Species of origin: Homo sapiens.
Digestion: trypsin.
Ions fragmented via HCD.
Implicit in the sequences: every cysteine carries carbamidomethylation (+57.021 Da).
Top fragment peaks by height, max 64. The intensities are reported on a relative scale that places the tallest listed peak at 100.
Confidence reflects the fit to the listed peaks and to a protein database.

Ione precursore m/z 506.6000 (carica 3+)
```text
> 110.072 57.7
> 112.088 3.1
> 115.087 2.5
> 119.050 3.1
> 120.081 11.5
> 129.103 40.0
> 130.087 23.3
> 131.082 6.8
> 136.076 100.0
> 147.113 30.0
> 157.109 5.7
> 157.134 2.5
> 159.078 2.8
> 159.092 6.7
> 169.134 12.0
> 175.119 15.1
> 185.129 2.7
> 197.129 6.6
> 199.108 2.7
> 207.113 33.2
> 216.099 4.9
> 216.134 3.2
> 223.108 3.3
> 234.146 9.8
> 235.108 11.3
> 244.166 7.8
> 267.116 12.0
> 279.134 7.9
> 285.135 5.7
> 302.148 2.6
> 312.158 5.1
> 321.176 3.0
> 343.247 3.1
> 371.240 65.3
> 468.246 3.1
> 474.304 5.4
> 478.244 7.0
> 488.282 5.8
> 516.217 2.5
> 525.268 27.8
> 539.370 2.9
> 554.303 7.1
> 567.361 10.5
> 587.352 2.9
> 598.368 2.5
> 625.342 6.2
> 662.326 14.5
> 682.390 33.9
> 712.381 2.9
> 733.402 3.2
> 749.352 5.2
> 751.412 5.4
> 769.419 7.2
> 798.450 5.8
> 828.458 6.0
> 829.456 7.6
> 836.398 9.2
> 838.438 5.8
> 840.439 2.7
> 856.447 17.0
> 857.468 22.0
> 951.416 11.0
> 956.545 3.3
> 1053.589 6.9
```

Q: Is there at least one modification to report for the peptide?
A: The answer is no.

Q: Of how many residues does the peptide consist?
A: Residue count: 14.

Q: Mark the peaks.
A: 147.11 = y(1) +K, 234.15 = y(2) +S, 321.18 = y(3) +S, 468.25 = y(4) +F, 525.27 = y(5) +G, 662.33 = y(6) +H, 749.35 = y(7) +S, 836.40 = y(8) +S, 951.42 = y(9) +D, 371.24 = b(3) +RTL, 567.36 = b(5) +PV, 682.39 = b(6) +D, 769.42 = b(7) +S, 856.45 = b(8) +S, 129.10 = y(1)-H2O, 130.09 = y(1)-NH3, 216.13 = y(2)-H2O, 751.41 = b(7)-H2O, 838.44 = b(8)-H2O, 343.25 = a(3), 539.37 = a(5), 828.46 = a(8), 169.13 = int(PV-CO), 197.13 = int(PV), 207.11 = int(FS-CO), 235.11 = int(FS), 312.16 = int(PVD), 110.07 = imm H, 112.09 = imm R-NH3, 120.08 = imm F

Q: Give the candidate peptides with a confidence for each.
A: RTLPVDSSHGFSSK
Estimated probability: 90%

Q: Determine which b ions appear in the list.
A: b3, b5, b6, b7 and b8.

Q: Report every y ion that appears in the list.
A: y1, y2, y3, y4, y5, y6, y7, y8 and y9.

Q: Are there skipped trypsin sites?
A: No cut occurred after R1, so the count is 1.

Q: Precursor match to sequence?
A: The calculated m/z comes out at 506.5951, for an error of +9.7 ppm.